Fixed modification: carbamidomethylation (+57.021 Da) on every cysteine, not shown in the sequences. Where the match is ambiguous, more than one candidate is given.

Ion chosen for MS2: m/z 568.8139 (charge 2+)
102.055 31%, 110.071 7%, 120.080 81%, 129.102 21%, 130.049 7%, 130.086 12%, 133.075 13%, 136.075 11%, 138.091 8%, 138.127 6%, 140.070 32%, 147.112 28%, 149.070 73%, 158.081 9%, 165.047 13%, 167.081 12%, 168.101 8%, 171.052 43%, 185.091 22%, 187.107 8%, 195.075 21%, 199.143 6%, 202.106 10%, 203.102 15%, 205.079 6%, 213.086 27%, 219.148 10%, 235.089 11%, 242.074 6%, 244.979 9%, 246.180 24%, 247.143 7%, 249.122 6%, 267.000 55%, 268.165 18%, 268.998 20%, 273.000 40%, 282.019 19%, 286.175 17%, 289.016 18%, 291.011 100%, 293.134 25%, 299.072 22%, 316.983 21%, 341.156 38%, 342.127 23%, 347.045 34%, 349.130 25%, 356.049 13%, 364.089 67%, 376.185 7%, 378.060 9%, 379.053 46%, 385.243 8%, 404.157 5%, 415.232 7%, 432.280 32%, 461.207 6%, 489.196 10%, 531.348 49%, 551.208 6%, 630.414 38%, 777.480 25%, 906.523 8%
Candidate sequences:
  ETEFVVSVVK 0.99
Formula: C52H85N11O17
Monoisotopic mass: 1135.6125 Da
Error: +0.7 ppm
Share of listed intensity explained: 34%
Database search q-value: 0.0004
Protein match: Coatomer subunit gamma (DASC09_059120, A0AAV5QUP4)
Protein positions: 693-702
Observed mass: 1135.613 Da
Residues whose order the peaks leave open: E1-T2, S7-V8
Peak annotations:
| m/z | ion |
|---|---|
| 102.055 | a1 |
| 120.080 | F immonium |
| 129.102 | y1-H2O |
| 130.086 | y1-NH3 |
| 147.112 | y1 |
| 203.102 | a2 |
| 213.086 | b2-H2O |
| 246.180 | y2 |
| 268.165 | internal VVS-H2O |
| 286.175 | internal VVS |
| 342.127 | b3-H2O |
| 376.185 | internal EFV |
| 385.243 | internal VVSV |
| 432.280 | y4 |
| 489.196 | b4-H2O |
| 531.348 | y5 |
| 630.414 | y6 |
| 777.480 | y7 |
| 906.523 | y8 |

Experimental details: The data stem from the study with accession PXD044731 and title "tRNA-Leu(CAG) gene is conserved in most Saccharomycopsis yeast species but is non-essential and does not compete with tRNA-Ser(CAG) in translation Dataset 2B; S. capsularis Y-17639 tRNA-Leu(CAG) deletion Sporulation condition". Species: Saccharomycopsis capsularis. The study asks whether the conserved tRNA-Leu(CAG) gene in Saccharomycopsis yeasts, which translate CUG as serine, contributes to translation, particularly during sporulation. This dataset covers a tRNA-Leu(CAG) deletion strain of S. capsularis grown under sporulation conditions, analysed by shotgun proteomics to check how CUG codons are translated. The sample: strain: NRRL Y-17639; genotype: tRNA-Leu(CAG) deletion; material: cells; treatment: sporulation condition; medium: YM agar; time: 24 days at 25 °C. Proteins were proteolysed with trypsin. Instrument of acquisition: Q Exactive. Where isotope peaks gave a fragment's charge, it was converted to its singly charged m/z.